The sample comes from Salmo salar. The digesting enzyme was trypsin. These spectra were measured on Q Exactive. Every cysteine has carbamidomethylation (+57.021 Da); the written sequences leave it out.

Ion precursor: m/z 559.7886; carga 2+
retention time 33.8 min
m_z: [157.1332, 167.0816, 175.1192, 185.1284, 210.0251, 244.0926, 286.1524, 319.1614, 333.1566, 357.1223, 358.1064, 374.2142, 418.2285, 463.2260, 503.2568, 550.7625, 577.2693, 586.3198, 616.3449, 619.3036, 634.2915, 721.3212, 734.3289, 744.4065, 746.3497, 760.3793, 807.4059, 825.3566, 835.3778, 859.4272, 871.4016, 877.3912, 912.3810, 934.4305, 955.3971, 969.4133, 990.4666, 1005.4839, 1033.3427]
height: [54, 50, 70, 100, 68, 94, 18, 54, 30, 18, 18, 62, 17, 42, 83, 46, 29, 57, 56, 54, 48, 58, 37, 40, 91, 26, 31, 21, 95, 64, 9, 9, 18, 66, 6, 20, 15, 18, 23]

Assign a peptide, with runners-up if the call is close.
LAVTDSNVN(+0.98)GK
Match confidence: high, 95%

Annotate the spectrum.
  319.16 y(3)
  418.23 y(4)
  619.30 y(6)
  734.33 y(7)
  835.38 y(8)
  1005.48 y(10)
  185.13 b(2)
  157.13 a(2)

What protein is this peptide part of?
Apolipoprotein B-100 (apoba, A0A1S3SQ44), residues 1059 to 1069.